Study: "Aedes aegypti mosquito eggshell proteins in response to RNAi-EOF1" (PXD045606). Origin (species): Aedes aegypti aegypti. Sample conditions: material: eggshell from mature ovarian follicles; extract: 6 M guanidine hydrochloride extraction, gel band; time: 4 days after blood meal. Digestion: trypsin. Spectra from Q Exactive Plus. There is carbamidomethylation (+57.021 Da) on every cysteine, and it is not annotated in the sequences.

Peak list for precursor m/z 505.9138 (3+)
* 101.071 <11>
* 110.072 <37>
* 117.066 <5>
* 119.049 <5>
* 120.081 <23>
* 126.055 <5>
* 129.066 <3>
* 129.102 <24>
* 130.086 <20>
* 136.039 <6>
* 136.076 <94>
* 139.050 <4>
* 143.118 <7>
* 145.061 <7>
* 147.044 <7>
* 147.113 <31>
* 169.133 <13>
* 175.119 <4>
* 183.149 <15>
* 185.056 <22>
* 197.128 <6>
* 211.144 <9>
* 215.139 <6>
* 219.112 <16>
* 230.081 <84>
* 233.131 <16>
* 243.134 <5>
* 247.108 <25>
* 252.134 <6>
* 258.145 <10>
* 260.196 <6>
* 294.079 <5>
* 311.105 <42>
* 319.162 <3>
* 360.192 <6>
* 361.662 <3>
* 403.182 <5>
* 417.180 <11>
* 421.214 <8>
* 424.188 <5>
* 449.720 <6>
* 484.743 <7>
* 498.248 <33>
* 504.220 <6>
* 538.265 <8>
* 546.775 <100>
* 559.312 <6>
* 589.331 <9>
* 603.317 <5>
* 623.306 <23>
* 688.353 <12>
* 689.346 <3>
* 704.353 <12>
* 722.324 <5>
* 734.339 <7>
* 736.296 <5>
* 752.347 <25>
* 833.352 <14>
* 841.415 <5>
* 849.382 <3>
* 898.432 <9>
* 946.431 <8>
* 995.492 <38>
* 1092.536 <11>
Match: YM(ox)LPPGHDSNQIK
Confidence: firm
Chemical formula: C66H102N18O21S; Theoretical neutral mass: 1514.7188 Da; Mass error: +0.5 ppm; Matched intensity: 59%; Cleavages seen: 9 of 12; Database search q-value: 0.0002; Protein: AAEL013338-PA (AaeL_AAEL013338, A0A1S4FYR5); Location: 135-147; Stretches of unproven order: Y1-M2, S9-Q11
Peak assignments:
* 101.071 <11> (imm. Q)
* 110.072 <37> (imm. H)
* 117.066 <5> (?)
* 119.049 <5> (?)
* 120.081 <23> (?)
* 126.055 <5> (?)
* 129.066 <3> (?)
* 129.102 <24> (y(1)-18)
* 130.086 <20> (y(1)-17)
* 136.039 <6> (?)
* 136.076 <94> (imm. Y)
* 139.050 <4> (?)
* 143.118 <7> (?)
* 145.061 <7> (?)
* 147.044 <7> (?)
* 147.113 <31> (y(1))
* 169.133 <13> (?)
* 175.119 <4> (?)
* 183.149 <15> (int LP-28)
* 185.056 <22> (?)
* 197.128 <6> (?)
* 211.144 <9> (int LP)
* 215.139 <6> (?)
* 219.112 <16> (?)
* 230.081 <84> (?)
* 233.131 <16> (?)
* 243.134 <5> (?)
* 247.108 <25> (b(2)-64)
* 252.134 <6> (int PPG)
* 258.145 <10> (?)
* 260.196 <6> (y(2))
* 294.079 <5> (?)
* 311.105 <42> (b(2))
* 319.162 <3> (?)
* 360.192 <6> (b(3)-64)
* 361.662 <3> (?)
* 403.182 <5> (?)
* 417.180 <11> (?)
* 421.214 <8> (y(7)^2+)
* 424.188 <5> (b(3))
* 449.720 <6> (y(8)^2+)
* 484.743 <7> (?)
* 498.248 <33> (y(9)^2+)
* 504.220 <6> (int PPGHD)
* 538.265 <8> (y(10)-17^2+)
* 546.775 <100> (y(10)^2+)
* 559.312 <6> (?)
* 589.331 <9> (y(5))
* 603.317 <5> (y(11)^2+)
* 623.306 <23> (?)
* 688.353 <12> (?)
* 689.346 <3> (?)
* 704.353 <12> (y(6))
* 722.324 <5> (?)
* 734.339 <7> (?)
* 736.296 <5> (?)
* 752.347 <25> (?)
* 833.352 <14> (?)
* 841.415 <5> (y(7))
* 849.382 <3> (?)
* 898.432 <9> (y(8))
* 946.431 <8> (?)
* 995.492 <38> (y(9))
* 1092.536 <11> (y(10))